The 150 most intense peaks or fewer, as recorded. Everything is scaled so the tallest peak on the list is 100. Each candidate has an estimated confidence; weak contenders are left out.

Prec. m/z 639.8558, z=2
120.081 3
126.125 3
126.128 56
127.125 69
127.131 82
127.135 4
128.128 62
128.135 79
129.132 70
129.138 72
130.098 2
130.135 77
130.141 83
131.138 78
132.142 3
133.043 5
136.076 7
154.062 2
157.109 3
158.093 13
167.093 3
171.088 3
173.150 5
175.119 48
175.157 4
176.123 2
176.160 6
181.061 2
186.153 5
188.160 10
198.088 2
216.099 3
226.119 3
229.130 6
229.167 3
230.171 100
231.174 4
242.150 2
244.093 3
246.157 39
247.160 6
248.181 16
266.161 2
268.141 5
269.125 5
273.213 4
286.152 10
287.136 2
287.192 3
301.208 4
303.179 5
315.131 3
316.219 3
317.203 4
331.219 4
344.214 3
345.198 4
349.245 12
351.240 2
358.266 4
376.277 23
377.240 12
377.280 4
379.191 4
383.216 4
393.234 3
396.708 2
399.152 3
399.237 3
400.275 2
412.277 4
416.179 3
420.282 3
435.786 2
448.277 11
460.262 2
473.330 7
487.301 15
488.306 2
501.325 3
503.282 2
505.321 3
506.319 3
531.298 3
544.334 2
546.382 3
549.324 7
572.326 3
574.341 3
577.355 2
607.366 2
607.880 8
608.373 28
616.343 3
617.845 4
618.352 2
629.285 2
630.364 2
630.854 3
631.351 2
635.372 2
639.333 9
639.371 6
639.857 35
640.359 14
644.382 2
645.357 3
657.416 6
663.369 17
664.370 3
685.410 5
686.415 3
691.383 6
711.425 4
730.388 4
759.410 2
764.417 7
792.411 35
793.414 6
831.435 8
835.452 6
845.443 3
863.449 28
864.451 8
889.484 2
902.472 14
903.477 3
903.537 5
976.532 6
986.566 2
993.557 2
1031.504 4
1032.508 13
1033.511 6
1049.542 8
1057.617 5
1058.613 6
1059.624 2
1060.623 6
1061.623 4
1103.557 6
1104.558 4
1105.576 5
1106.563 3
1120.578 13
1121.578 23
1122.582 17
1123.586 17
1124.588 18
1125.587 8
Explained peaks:
Imm-F 120.08
reporter 126.13
reporter 126.13
reporter 127.13
reporter 127.13
reporter 127.14
reporter 128.13
reporter 128.14
reporter 129.13
reporter 129.14
reporter 130.14
reporter 130.14
reporter 131.14
reporter iso1 132.14
y1-H2O 157.11
y1-NH3 158.09
y1 175.12
y1 iso1 176.12
intact tag 230.17
intact tag iso1 231.17
internal-ATN-H2O 269.13
y2-NH3 286.15
internal-ATN 287.14
y2 303.18
internal-NEA 315.13
a1 349.25
b1 377.24
y3-NH3 399.24
internal-ATNE 416.18
a2 420.28
b2 448.28
y4 487.30
y4 iso1 488.31
b3 549.32
y5 616.34
prec-H2O^2 630.85
prec-H2O^2 iso1 631.35
a4 635.37
prec^2 639.86
prec^2 iso1 640.36
b4-H2O 645.36
b4 663.37
b4 iso1 664.37
y6 730.39
a5 764.42
b5 792.41
b5 iso1 793.41
y7 831.44
a6 835.45
b6-H2O 845.44
b6 863.45
b6 iso1 864.45
y8 902.47
y8 iso1 903.48
b7 976.53
Matches:
1. (tmt)-FATNEAIQR (confident)
Modified residues: a TMT 6/10/11-plex tag on the N-terminus | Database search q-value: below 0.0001 | From protein: Protein transport protein Sec16A (Sec16a, E9QAT4) | Position in protein: 1789-1797 | Organism: Mus musculus | Precursor neutral mass: 1277.697 Da | Stretches of unproven order: none

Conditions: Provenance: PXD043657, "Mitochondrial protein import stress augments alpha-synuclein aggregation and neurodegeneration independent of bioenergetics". The sample under study is from Mus musculus. Sample conditions: material: spinal cord, Triton X-100 insoluble fraction; extract: 0.5% Triton X-100 insoluble fraction. enzyme=trypsin. What were the spectra measured on? Orbitrap Fusion Lumos.